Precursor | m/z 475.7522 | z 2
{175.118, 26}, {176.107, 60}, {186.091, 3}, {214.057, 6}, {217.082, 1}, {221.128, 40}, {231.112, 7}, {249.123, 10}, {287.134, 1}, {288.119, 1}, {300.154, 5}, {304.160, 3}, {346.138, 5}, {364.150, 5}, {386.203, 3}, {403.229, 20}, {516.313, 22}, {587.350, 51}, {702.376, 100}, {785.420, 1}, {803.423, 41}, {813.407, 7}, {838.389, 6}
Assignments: 175.118 [y1 +R], 304.160 [y2 +E], 403.229 [y3 +V], 516.313 [y4 +I], 587.350 [y5 +A], 702.376 [y6 +D], 803.423 [y7 +T], 249.123 [b2 +FT], 364.150 [b3 +D], 287.134 [y2-NH3], 386.203 [y3-NH3], 785.420 [y7-H2O], 231.112 [b2-H2O], 346.138 [b3-H2O], 221.128 [a2], 217.082 [internal TD], 288.119 [internal TDA], 300.154 [internal DAI]
Sequence: FTDAIVER, probability 0.99
Formula: C42H67N11O14; Monoisotopic mass: 949.4869 Da; Error: +3.1 ppm; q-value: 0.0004; Measured neutral mass: 949.490 Da; Order not shown by the fragments: none

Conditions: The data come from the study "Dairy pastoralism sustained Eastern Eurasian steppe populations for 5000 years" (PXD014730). Recorded for this sample: organism: Homo sapiens (ancient); material: dental calculus; extract: demineralized, SP3 protein extraction. The digesting enzyme was trypsin. The instrument was Q Exactive.